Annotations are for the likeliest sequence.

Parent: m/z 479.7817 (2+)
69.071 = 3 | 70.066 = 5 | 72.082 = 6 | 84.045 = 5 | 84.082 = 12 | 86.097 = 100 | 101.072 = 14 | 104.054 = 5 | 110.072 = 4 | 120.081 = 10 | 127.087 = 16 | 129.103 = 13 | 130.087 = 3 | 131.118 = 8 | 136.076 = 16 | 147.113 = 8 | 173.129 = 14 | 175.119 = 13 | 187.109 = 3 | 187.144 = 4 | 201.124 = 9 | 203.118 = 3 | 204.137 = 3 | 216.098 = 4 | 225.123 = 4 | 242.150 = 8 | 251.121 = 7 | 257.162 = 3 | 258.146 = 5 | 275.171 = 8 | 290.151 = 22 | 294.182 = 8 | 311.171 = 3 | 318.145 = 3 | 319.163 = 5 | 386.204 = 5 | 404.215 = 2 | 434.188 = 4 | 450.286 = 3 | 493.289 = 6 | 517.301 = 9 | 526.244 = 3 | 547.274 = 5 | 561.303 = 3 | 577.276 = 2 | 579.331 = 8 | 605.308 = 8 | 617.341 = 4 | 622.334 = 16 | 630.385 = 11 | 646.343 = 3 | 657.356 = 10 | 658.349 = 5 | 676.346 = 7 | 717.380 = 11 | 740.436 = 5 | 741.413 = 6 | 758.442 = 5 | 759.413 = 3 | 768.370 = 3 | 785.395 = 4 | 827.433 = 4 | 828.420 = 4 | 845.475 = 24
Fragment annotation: {"imm L/I": 86.097, "y7": 845.475, "a2": 173.129, "imm Q": 101.072, "y1-H2O": 129.103, "imm K-NH3": 84.082, "y5": 630.385, "y4": 517.301, "b2": 201.124, "y2": 275.171, "int. QL": 242.150, "y1": 147.113, "y6-NH3": 741.413, "imm E-H2O": 84.045, "y3-H2O": 386.204, "y6-H2O": 740.436, "y6": 758.442, "y2-NH3": 258.146, "int. SQ": 216.098, "b3-H2O": 311.171, "y2-H2O": 257.162, "y1-NH3": 130.087, "y3": 404.215}
Top hit: ISQLLEQK
Posterior probability: 99%
Mods: none | Formula: C42H75N11O14 | Theoretical neutral mass: 957.5495 Da | Bonds covered: 7 of 7 | Protein's organism: Enterobacter cloacae | Precursor neutral mass: 957.549 Da | Order not shown by the fragments: none

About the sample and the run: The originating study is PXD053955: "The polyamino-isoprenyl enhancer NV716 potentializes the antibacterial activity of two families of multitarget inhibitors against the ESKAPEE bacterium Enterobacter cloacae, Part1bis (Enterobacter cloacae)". The sample analysed here came from Enterobacter cloacae. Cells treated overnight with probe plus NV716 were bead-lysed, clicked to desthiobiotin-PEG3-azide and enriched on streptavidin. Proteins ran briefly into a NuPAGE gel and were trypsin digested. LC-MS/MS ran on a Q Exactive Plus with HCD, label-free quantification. Sample details: strain: ATCC 23355; material: cell lysate; extract: streptavidin enrichment of click-labelled proteins. The peptides come from proteins digested with trypsin. Instrument for these spectra: Q Exactive Plus. The peak lists were processed by MaxQuant, which moves fragments of known charge to their 1+ m/z.